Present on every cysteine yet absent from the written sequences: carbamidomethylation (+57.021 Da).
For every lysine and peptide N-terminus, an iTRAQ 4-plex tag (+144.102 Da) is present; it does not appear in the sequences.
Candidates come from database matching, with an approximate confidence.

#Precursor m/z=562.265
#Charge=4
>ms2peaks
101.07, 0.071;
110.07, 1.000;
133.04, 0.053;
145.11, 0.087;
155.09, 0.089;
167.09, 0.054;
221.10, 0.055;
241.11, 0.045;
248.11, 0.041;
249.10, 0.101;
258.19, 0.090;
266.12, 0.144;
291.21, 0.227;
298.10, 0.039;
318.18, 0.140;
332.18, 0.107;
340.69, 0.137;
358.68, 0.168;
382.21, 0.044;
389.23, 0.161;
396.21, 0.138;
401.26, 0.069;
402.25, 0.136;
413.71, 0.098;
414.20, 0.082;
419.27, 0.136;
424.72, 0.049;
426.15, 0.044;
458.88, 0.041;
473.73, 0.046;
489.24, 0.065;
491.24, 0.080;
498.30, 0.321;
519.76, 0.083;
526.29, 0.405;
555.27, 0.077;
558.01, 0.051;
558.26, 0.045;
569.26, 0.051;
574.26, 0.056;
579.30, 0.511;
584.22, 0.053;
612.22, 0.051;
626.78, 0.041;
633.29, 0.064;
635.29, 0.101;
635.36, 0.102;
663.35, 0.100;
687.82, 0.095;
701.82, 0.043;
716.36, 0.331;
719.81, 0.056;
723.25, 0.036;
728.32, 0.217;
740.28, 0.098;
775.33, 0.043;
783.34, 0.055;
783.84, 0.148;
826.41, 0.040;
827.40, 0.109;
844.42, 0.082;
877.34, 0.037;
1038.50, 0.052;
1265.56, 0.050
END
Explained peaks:
ion	m/z
y1 +K	291.21
y2 +Q	419.27
y3 +C	579.30
y4 +H	716.36
y4 2+	358.68
y5 +Q	844.42
y6 2+ +H	491.24
y7 +G	1038.50
y7 2+	519.76
y8 2+ +A	555.27
y9 2+ +C	635.29
y11 2+ +GE	728.32
y13 3+ +HQ	574.26
b1 +L	258.19
b2 +M	389.23
b3 +H	526.29
b4 +H	663.35
b4 2+	332.18
b5 2+ +Q	396.21
b6 2+ +G	424.72
b7 2+ +E	489.24
b8 2+ +C	569.26
b10 +AG	1265.56
b10 2+	633.29
b11 2+ +H	701.82
y2-H2O	401.26
y2-NH3	402.25
y5-NH3	827.40
y5-NH3 2+	414.20
y9-NH3 2+	626.78
y11-NH3 2+	719.81
y12-H2O 2+	783.34
y12-NH3 2+	783.84
a3	498.30
a4	635.36
parent-NH3 4+	558.01
int(HQ)	266.12
int(HC)	298.10
int(QHC)	426.15
imm(Q)	101.07
imm(H)	110.07
imm(C(cam))	133.04
tag ion	145.11
parent-NH3 4+ iso1	558.26
Proposed sequence: LMHHQGECAGHQHCQK [secure]
Cleavages seen: 15 of 15 | From protein: F-actin-capping protein subunit alpha-3 (Capza3, P70190) | Protein positions: 43-58 | Species: Mus musculus | Precursor neutral mass: 2245.031 Da | Order taken from the database: none

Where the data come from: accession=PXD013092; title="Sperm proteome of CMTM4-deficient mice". Species sampled: Mus musculus. Experimental condition: material: sperm; itraq mix: Cmtm4 knockout and wild type. The peptides result from digestion with trypsin. Analysis was carried out on Q Exactive.